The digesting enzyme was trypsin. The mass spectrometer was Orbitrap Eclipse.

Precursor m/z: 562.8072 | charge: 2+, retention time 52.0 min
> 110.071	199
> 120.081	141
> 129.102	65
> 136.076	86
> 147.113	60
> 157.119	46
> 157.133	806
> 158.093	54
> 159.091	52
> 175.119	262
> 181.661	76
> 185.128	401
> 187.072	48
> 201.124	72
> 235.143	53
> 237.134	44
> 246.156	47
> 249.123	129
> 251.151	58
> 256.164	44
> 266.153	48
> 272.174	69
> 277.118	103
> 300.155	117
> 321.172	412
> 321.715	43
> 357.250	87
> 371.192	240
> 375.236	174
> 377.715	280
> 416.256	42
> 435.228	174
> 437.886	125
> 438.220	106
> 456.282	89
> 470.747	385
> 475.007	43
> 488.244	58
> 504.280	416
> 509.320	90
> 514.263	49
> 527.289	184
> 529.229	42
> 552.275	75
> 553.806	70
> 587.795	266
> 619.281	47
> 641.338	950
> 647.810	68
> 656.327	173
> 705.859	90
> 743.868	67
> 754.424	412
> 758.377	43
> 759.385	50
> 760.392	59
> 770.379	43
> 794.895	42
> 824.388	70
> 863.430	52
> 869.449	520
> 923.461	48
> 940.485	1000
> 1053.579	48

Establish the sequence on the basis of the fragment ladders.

The precursor has m/z 562.8072 and charge 2+, which gives a neutral mass of 1123.600 Da.

The y series is read from the C-terminus and starts from water plus a proton (19.018):
y1 175.119: +156.101 = R
y3 375.236: +200.117 = a gap that may be L/I + S, or T + V (this step gives no order)
y4 504.280: +129.044 = E
y5 641.338: +137.058 = H
y6 754.424: +113.086 = L/I
y7 869.449: +115.025 = D
y8 940.485: +71.036 = A
y9 1053.579: +113.094 = L/I
MH+ exceeds the last y ion by 71.03, corresponding to A

b ions, from the N-terminus, starting at a proton (1.007):
b2 185.128: +184.121 = a gap that may be A + L/I (this step gives no order)
b3 256.164: +71.036 = A
b4 371.192: +115.028 = D

Sequence with mass gaps: ALADLHE[200.117]R. L stands for leucine or isoleucine, which have the same mass.

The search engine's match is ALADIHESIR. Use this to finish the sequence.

Gap 200.117 -> SI (200.116)
The whole peptide comes to 1123.599 Da, against 1123.600 measured.

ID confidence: 0.99
Peaks accounted for: y1 +R 175.119, y3 +SI 375.236, y4 +E 504.280, y5 +H 641.338, y5++ 321.172, y6 +I 754.424, y6++ 377.715, y7 +D 869.449, y7++ 435.228, y8 +A 940.485, y8++ 470.747, y9 +L 1053.579, y9++ 527.289, b2 +AL 185.128, b3 +A 256.164, b4 +D 371.192, y1-NH3 158.093, y8-NH3 923.461, a2 157.133, parent-H2O++ 553.806, internal AD 187.072, internal SI 201.124, internal IH 251.151, internal LAD 300.155, immonium H 110.071